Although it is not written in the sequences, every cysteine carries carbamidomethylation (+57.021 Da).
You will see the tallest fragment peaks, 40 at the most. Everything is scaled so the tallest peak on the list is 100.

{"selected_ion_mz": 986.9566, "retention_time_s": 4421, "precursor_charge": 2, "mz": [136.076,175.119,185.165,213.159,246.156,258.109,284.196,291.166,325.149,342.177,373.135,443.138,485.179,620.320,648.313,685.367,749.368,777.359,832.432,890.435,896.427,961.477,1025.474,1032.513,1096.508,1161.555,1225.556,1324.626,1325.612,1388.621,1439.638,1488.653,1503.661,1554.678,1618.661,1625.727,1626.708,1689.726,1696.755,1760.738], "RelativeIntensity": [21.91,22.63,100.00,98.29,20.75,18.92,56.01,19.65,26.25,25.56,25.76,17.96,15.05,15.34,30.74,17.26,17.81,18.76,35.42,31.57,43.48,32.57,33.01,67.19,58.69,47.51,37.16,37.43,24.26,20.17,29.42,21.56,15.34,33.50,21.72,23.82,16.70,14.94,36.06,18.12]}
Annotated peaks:
imm(Y)	136.076
y1	175.119
a2	185.165
b2	213.159
y2	246.156
internal-AAD	258.109
b3	284.196
internal-AADD	373.135
y5	620.320
y6-CH4SO	685.367
y6	749.368
y7-CH4SO	832.432
y7	896.427
y8-CH4SO	961.477
y8	1025.474
y9-CH4SO	1032.513
y9	1096.508
y10-CH4SO	1161.555
y10	1225.556
y11	1388.621
y12-CH4SO	1439.638
y12	1503.661
y13-CH4SO	1554.678
y13	1618.661
y14	1689.726
y15-CH4SO	1696.755
y15	1760.738
ID: IVAADDYEAEFEM[Oxidation]NLAR
Reliability: 99%
PTMs: oxidation on M13
Elemental formula: C85H129N21O31S
Calculated monoisotopic mass: 1971.8884 Da
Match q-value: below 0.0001
Neutral mass: 1971.899 Da
Stretches of unproven order: I1-V2, M13-L15

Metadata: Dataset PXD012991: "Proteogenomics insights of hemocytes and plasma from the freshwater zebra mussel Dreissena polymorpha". This sample is of Dreissena polymorpha origin. Cleavage enzyme: trypsin. What were the spectra measured on? Q Exactive.